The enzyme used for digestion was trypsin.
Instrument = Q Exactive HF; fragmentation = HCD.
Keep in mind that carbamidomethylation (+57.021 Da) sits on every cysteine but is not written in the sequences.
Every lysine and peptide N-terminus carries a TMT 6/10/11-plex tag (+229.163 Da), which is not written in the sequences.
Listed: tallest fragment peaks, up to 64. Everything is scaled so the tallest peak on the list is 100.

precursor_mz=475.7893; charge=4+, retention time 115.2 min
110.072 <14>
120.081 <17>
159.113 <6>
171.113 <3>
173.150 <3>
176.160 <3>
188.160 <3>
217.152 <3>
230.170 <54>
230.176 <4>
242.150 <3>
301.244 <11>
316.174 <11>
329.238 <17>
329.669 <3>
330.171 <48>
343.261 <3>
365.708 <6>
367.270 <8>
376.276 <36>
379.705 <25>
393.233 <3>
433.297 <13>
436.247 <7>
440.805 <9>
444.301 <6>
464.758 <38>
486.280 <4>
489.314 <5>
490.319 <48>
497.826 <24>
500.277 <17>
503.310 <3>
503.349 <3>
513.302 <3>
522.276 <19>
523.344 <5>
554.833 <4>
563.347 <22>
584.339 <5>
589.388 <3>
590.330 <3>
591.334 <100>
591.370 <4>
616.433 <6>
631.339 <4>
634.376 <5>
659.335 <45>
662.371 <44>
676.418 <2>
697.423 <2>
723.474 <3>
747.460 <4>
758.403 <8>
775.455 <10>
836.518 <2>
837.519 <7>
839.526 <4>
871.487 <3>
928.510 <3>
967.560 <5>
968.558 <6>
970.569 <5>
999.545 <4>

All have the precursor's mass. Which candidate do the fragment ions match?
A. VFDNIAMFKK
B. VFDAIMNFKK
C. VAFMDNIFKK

(B)
Ion types: b and y; matched: 5 for A, 9 for B and 4 for C.

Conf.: 99%
Assigned peaks: 591.33 -> b3; 230.17 -> whole tag; 662.37 -> b4; 376.28 -> y1; 497.83 -> y4++; 563.35 -> y5++; 329.24 -> b1; 120.08 -> Imm-F; 301.24 -> a1; 775.46 -> b5; 440.81 -> y3++; 367.27 -> y2++; 489.31 -> y4-NH3++; 634.38 -> a4; 747.46 -> a5; 554.83 -> y5-NH3++